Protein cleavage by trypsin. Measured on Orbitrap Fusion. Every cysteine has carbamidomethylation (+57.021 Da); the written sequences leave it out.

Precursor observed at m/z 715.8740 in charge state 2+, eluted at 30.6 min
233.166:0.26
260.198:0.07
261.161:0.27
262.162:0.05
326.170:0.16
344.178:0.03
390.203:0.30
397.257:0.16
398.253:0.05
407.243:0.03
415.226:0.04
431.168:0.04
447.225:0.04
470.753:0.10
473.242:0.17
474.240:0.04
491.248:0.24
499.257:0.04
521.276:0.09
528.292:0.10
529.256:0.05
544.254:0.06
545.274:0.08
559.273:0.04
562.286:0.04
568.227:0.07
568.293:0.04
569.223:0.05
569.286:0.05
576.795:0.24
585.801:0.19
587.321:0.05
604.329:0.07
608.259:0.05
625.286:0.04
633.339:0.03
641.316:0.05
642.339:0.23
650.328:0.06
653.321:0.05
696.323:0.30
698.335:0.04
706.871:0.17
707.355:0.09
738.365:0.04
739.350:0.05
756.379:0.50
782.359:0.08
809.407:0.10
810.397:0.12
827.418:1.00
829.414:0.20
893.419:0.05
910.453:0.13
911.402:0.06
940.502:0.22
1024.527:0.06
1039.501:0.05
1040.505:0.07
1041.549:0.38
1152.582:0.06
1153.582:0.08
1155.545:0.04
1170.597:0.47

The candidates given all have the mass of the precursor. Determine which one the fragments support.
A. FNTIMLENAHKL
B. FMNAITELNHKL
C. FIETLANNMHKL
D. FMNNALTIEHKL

FIETLANNMHKL (C).

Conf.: high
Marked peaks: {"260.198": "y2", "397.257": "y3", "528.292": "y4", "642.339": "y5", "756.379": "y6", "827.418": "y7", "940.502": "y8", "470.753": "y8^2+", "1041.549": "y9", "521.276": "y9^2+", "1170.597": "y10", "585.801": "y10^2+", "261.161": "b2", "390.203": "b3", "491.248": "b4", "604.329": "b5", "650.328": "b11^2+", "739.350": "y6-NH3", "810.397": "y7-NH3", "1024.527": "y9-NH3", "1152.582": "y10-H2O", "1153.582": "y10-NH3", "576.795": "y10-H2O^2+", "633.339": "y11-H2O^2+", "473.242": "b4-H2O", "641.316": "b11-H2O^2+", "233.166": "a2", "706.871": "precursor-H2O^2+", "707.355": "precursor-NH3^2+", "431.168": "internal ANNM"}